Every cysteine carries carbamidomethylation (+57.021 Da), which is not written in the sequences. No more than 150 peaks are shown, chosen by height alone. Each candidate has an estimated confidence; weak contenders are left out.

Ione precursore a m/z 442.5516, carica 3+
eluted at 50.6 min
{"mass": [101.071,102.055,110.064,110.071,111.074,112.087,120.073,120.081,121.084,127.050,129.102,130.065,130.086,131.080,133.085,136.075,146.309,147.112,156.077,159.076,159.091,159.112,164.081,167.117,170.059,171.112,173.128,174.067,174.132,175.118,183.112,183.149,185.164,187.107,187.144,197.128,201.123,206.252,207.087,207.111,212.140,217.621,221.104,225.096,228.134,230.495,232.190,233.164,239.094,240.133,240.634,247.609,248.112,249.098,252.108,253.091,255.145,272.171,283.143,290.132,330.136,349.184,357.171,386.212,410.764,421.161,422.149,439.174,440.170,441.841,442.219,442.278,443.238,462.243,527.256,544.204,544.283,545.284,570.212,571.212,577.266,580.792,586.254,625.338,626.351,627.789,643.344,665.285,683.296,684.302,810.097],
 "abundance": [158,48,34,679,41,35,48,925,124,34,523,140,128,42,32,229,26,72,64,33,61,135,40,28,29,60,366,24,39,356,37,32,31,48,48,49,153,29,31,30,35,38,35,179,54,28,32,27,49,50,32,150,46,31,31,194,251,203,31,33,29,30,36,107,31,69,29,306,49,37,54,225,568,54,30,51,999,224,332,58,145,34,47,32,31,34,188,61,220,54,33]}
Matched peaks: 175.12 is y1 +R; 272.17 is y2 +P; 386.21 is y3 +N; 544.28 is y5 +TG; 643.34 is y6 +V; 253.09 is b2 +N[+0.9840]H; 127.05 is b2²⁺; 439.17 is b3 +W; 570.21 is b4 +M; 683.30 is b5 +L; 255.15 is y2-NH3; 527.26 is y5-NH3; 625.34 is y6-H2O; 421.16 is b3-H2O; 422.15 is b3-NH3; 665.29 is b5-H2O; 225.10 is a2; 131.08 is internal TG-CO; 159.08 is internal TG; 173.13 is internal VT-CO; 183.11 is internal VT-H2O; 201.12 is internal VT; 110.07 is H immonium; 112.09 is R-NH3 immonium; 159.09 is W immonium; 111.07 is H immonium iso1; 174.13 is internal VT-CO iso1; 545.28 is y5 iso1; 571.21 is b4 iso1; 684.30 is b5 iso1
Rank 1: N[+0.9840]HWMLVTGNPR
Reliability: 99%
Calculated mass: 1324.6346 Da | Mass error: -1.3 ppm | Bond coverage: 8 of 10 | Protein match: Cilia- and flagella-associated protein 161 (CFAP161, Q6P656) | Observed mass: 1324.633 Da | Order taken from the database: N1-H2, T7-G8

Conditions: The specimen is from Homo sapiens. Recorded for this sample: material: ejaculated spermatozoa. The sample was digested using trypsin. Fragmented by HCD.